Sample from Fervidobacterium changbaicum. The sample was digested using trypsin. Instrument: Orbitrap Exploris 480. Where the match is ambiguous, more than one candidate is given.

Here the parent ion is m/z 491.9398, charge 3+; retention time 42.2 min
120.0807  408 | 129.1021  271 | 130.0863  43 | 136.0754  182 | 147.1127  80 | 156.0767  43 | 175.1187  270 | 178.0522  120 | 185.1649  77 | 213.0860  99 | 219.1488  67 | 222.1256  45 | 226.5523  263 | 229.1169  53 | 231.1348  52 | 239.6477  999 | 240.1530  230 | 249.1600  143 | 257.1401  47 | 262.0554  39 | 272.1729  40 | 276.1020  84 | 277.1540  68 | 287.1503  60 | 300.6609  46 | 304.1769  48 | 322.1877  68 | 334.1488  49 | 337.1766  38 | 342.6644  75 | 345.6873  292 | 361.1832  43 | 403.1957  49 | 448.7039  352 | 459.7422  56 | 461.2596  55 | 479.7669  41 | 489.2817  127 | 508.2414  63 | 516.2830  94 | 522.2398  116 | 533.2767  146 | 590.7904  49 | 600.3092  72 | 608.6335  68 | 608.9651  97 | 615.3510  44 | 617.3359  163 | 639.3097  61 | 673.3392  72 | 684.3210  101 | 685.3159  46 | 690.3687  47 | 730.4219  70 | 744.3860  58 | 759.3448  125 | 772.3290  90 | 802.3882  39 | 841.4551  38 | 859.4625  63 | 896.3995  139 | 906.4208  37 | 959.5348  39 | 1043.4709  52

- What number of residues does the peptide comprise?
  Length: 12 residues.

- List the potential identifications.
  [Gln->pyro-Glu]-QKYIVEIQGERK (prob. 99%)

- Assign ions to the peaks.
  129.1021: y(1)-H2O, 130.0863: y(1)-NH3, 136.0754: Y immonium, 147.1127: y(1), 222.1256: b(2)-H2O, 300.6609: y(5)-NH3 2+, 403.1957: b(3), 479.7669: y(8) 2+, 489.2817: y(4), 516.2830: b(4), 600.3092: y(5)-NH3, 615.3510: b(5), 617.3359: y(5), 730.4219: y(6), 744.3860: b(6), 841.4551: y(7)-H2O, 859.4625: y(7)

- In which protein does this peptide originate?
  Uncharacterized protein (CBS1_04960, A0ABX5QRW9), residues 131 to 142.